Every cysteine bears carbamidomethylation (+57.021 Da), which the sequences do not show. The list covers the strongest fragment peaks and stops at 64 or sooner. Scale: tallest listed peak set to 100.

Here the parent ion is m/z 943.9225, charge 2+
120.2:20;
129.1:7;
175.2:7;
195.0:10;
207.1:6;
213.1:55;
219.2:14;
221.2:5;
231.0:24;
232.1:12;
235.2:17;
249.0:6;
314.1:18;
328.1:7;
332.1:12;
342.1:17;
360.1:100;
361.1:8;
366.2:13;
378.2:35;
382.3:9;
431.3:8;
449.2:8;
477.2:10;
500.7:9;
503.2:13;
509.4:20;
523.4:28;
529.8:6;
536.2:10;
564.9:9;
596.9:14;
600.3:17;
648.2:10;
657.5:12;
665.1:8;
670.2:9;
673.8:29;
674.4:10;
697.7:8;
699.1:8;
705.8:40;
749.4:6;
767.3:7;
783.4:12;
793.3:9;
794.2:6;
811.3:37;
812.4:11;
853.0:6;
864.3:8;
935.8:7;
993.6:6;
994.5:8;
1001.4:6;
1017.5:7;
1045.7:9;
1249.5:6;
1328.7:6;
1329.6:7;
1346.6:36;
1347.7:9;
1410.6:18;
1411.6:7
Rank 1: ETFVPPTNHTYPHM(+15.99)EA, probability 99%
Modified residues: oxidation on M14
Formula: C84H119N21O27S
Matched intensity: 43%
Protein match: L-glutamate gamma-semialdehyde dehydrogenase (rocA, I7GET1)
Protein positions: 527-542
Ions assigned: 120.2: Imm-F; 213.1: b2-H2O; 219.2: y2; 231.0: b2; 360.1: b3-H2O; 366.2: y3; 378.2: b3; 449.2: a4; 477.2: b4; 503.2: y4; 600.3: y5; 657.5: y11++; 705.8: y12++; 864.3: y7; 1001.4: y8; 1410.6: y12; 1411.6: y12 isotope

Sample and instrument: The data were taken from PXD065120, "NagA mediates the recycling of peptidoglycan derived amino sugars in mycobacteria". The sample was obtained from Mycolicibacterium smegmatis. Sample details: material: whole cells; medium: Middlebrook 7H9; time: mid-exponential phase (OD600 0.8); genotype: nagA deletion mutant. Peptides were generated by digestion with trypsin. Measurements were performed with Orbitrap Fusion as the instrument. Low-resolution MS/MS; allow 0.5 m/z on fragment masses.